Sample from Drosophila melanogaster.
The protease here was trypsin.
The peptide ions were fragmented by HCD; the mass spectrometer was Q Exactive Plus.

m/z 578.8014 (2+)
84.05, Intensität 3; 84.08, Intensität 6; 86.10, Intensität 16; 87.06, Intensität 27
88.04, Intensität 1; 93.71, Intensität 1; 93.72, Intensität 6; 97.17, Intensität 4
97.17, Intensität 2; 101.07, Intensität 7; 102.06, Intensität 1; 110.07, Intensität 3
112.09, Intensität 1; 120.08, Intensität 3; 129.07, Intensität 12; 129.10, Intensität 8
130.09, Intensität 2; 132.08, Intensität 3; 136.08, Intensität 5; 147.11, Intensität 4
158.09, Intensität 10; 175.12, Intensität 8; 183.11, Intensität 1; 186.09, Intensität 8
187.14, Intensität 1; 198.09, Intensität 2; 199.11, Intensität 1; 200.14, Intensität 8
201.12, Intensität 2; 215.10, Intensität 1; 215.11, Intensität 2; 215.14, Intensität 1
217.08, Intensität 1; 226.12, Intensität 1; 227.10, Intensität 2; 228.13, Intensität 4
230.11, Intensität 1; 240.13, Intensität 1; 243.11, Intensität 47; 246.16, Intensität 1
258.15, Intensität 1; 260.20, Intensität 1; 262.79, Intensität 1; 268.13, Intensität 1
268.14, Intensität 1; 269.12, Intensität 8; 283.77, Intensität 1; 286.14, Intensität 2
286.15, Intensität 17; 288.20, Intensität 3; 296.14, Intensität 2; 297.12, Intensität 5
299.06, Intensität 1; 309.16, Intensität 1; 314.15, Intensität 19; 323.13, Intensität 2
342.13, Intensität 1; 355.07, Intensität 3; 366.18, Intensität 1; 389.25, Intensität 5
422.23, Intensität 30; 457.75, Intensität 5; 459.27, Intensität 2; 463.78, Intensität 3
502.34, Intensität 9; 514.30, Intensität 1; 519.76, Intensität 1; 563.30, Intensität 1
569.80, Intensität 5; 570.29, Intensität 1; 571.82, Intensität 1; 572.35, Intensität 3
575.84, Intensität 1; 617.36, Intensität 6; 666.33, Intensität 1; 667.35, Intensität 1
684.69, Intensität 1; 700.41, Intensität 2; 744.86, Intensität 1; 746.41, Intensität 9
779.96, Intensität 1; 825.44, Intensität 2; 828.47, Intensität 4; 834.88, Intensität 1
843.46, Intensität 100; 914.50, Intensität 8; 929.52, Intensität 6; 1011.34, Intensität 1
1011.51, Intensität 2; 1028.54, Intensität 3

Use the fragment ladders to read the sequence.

With a charge of 2+, the precursor at m/z 578.8014 amounts to 1155.588 Da as a neutral molecule.

y ions: C-terminus first, starting mass water plus a proton (19.018):
y1 175.12: +156.10 = R
y2 288.20: +113.08 = L/I
y3 389.25: +101.05 = T
y4 502.34: +113.09 = L/I
y5 617.36: +115.02 = D
y6 746.41: +129.05 = E
y7 843.46: +97.05 = P
y8 914.50: +71.04 = A
y9 1028.54: +114.04 = N
Step from the last y ion to MH+: 128.06 = possibly Q, or A + G (order not shown)

b series, read from the N-terminus, beginning at a proton (1.007):
b(n) 129.07: +128.06 = possibly Q, or A + G (order not shown)
b(n) 243.11: +114.04 = N
b(n) 314.15: +71.04 = A

These singly charged ions give only part of the sequence: <128.06>NAPEDLTLR. L stands for leucine or isoleucine, which have the same mass.

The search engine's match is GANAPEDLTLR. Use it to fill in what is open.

The gap of 128.06 is GA, calculated 128.059.
Peptide mass: 1155.588 Da (calculated).

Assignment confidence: 0.99
Identified fragments: y(1) +R = 175.12, y(2) +L = 288.20, y(3) +T = 389.25, y(4) +L = 502.34, y(5) +D = 617.36, y(6) +E = 746.41, y(7) +P = 843.46, y(7)++ = 422.23, y(8) +A = 914.50, y(8)++ = 457.75, y(9) +N = 1028.54, b(2) +GA = 129.07, b(3) +N = 243.11, b(4) +A = 314.15, y(1)-NH3 = 158.09, y(7)-H2O = 825.44, y(9)-NH3 = 1011.51, b(4)-H2O = 296.14, b(4)-NH3 = 297.12, a(2) = 101.07, a(3) = 215.11, a(4) = 286.15, precursor-H2O++ = 569.80, precursor-NH3++ = 570.29, internal AN = 186.09, internal LT-CO = 187.14, internal PE-CO = 199.11, internal LT = 215.14, internal PE = 227.10, internal PED = 342.13, immonium E-H2O = 84.05, immonium L/I = 86.10, immonium N = 87.06, immonium D = 88.04, immonium E = 102.06, immonium R-NH3 = 112.09